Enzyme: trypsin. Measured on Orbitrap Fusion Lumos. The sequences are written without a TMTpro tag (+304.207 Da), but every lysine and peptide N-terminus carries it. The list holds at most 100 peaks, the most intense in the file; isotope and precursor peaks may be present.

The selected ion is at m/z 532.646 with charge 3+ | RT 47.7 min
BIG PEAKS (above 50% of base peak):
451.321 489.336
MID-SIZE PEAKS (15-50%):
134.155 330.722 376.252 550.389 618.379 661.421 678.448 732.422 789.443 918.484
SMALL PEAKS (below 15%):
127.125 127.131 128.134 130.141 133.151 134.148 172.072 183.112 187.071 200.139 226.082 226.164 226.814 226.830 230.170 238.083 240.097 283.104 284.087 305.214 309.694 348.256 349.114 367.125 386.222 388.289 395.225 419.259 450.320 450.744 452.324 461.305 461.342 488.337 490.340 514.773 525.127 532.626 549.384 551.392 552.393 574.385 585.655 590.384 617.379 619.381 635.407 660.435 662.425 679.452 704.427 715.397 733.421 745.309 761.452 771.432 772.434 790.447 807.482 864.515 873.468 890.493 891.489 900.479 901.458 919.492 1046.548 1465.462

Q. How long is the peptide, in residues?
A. Peptide length = 9 residues.

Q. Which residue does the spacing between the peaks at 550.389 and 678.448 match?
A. A gap of 128.059 fits glutamine (Q), residue mass 128.059.

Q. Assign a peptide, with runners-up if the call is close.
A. ALENGEQVK
Posterior probability: 99%

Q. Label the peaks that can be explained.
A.
451.321 y1
226.164 y1(2+)
550.389 y2
678.448 y3
864.515 y5
376.252 b1
489.336 b2
618.379 b3
732.422 b4
789.443 b5
918.484 b6
1046.548 b7
660.435 y3-18
661.421 y3-17
715.397 b4-17
771.432 b5-18
900.479 b6-18
901.458 b6-17
348.256 a1
461.342 a2
590.384 a3
704.427 a4
761.452 a5
890.493 a6
172.072 int NG
187.071 int GE
305.214 whole tag
127.125 reporter
127.131 reporter
128.134 reporter
130.141 reporter
133.151 reporter
134.148 reporter
134.155 reporter
452.324 y1+i
490.340 b2+i
551.392 y2+i
552.393 y2+2i
619.381 b3+i
662.425 y3-17+i
679.452 y3+i
733.421 b4+i
772.434 b5-18+i
790.447 b5+i
891.489 a6+i
919.492 b6+i

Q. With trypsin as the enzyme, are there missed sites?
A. None present.